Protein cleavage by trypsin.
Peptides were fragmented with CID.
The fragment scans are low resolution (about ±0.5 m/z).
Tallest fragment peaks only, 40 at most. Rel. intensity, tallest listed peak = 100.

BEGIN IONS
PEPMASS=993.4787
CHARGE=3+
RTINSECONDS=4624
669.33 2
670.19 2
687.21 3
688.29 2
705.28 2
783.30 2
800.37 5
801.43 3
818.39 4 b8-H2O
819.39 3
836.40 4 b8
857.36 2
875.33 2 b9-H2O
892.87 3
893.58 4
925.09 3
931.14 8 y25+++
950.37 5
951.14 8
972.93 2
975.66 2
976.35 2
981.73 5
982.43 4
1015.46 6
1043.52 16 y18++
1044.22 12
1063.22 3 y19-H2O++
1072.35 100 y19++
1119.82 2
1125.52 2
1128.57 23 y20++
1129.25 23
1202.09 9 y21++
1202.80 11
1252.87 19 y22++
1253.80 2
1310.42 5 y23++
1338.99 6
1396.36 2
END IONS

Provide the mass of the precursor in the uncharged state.
By the relation M = (m/z − 1.00728) × 3, M is 2977.414 Da.

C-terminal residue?
Arginine (R)

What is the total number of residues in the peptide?
Residues: 27.

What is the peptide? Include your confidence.
STNGDTFLGGEDFDNALVTFLANEFKR (99%)

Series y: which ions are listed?
y18, y19, y20, y21, y22, y23 and y25.

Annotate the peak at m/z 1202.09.
m/z 1202.09 is labelled y21++, which refers to the last 21 residues (FLGGEDFDNALVTFLANEFKR), charge 2+.

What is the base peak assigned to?
The identity of the m/z 1072.35 peak is y19++: the last 19 residues (GGEDFDNALVTFLANEFKR), charge 2+.